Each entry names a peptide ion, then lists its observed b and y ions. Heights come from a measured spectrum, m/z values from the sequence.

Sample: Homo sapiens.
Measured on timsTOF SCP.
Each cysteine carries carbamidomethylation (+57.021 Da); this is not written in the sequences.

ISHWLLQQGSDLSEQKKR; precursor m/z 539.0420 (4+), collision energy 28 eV
303.214 59 y2
338.182 59 b3
388.225 66 y6^2+
431.309 40 y3
444.767 78 y7^2+
524.262 9 b4
545.796 100 y9^2+
559.367 90 y4
574.307 75 y10^2+
637.346 22 b5
638.336 72 y11^2+
688.410 46 y5
750.430 39 b6
758.908 96 y13^2+
775.442 30 y6

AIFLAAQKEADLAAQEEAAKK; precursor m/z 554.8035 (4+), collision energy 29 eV
332.197 100 b3
346.245 52 y3
402.217 61 y7^2+
417.282 40 y4
437.735 90 y8^2+
473.254 64 y9^2+
529.796 27 y10^2+
546.325 53 y5
579.811 92 b11^2+
587.355 38 b6
675.367 75 y6
687.349 42 y13^2+
751.396 38 y14^2+
771.420 55 b15^2+
803.426 68 y7
850.944 100 y16^2+
874.463 49 y8
886.463 25 y17^2+
945.500 48 y9
971.499 29 b19^2+
1173.611 40 y11

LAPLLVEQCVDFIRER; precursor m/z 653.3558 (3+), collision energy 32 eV
360.711 55 y5^2+
607.418 42 b6
611.803 65 y9^2+
676.325 45 y10^2+
720.415 28 y5
725.859 100 y11^2+
782.401 41 y12^2+
838.943 7 y13^2+
887.469 38 y14^2+
934.510 23 y7

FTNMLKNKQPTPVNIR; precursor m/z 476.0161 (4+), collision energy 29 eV
288.203 4 y2
299.687 33 y5^2+
363.166 48 b3
368.197 19 b6^2+
402.246 77 y3
494.207 17 b4
501.314 100 y4
553.295 3 b9^2+
598.367 95 y5
601.821 25 b10^2+
607.291 16 b5
647.883 40 y11^2+
652.345 25 b11^2+
699.415 20 y6
769.945 26 y13^2+
796.468 29 y7
924.526 3 y8

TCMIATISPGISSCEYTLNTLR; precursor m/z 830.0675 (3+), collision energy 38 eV
262.086 93 b2
389.251 55 y3
393.126 90 b3
503.294 73 y4
505.269 100 y8^2+
506.210 96 b4
577.247 72 b5
616.378 35 y5
628.801 80 y10^2+
678.295 50 b6
717.425 45 y6
757.369 68 y13^2+
791.379 42 b7
805.896 71 y14^2+
849.412 19 y15^2+
878.411 35 b8
880.489 64 y7
1009.531 42 y8

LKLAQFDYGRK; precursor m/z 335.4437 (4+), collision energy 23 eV
242.186 57 b2
355.270 44 b3
360.235 100 y3
523.299 73 y4
638.326 35 y5
785.394 45 y6

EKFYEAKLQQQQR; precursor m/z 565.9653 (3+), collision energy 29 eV
303.178 9 y2
400.722 40 y6^2+
431.236 76 y3
464.770 71 y7^2+
500.288 46 y8^2+
559.295 81 y4
564.810 46 y9^2+
646.341 71 y10^2+
687.353 74 y5
697.319 26 b5
719.875 100 y11^2+
761.388 25 b12^2+
768.356 37 b6
800.437 46 y6
928.532 29 y7
1128.612 14 y9

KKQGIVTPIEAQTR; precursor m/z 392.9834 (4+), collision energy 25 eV
257.197 56 b2
276.167 31 y2
278.184 29 b5^2+
327.719 53 b6^2+
378.242 48 b7^2+
385.256 39 b3
404.225 24 y3
426.769 50 b8^2+
442.277 44 b4
458.248 26 y8^2+
475.262 100 y4
555.361 25 b5
604.305 73 y5
654.430 30 b6
755.477 6 b7
814.442 33 y7
965.614 5 b9

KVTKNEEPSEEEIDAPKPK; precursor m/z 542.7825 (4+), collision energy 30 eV
235.160 41 y4^2+
244.166 37 y2
270.679 58 y5^2+
329.218 17 b3
372.261 6 y3
415.224 53 b7^2+
463.751 16 b8^2+
469.313 62 y4
507.267 33 b9^2+
540.350 51 y5
571.356 30 b5
571.788 49 b10^2+
621.814 33 y11^2+
636.309 100 b11^2+
655.377 73 y6
670.341 6 y12^2+
700.831 52 b12^2+
768.461 39 y7
814.886 54 b14^2+
829.441 7 b7
897.504 35 y8
926.494 30 b8

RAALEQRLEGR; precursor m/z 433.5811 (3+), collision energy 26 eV
232.140 50 y2
299.183 44 b3
335.188 48 b6^2+
361.183 41 y3
379.717 38 y6^2+
412.267 38 b4
413.238 41 b7^2+
474.267 62 y4
534.301 42 b9^2+
536.299 100 y9^2+
541.309 52 b5
562.812 67 b10^2+
571.817 62 y10^2+
669.368 31 b6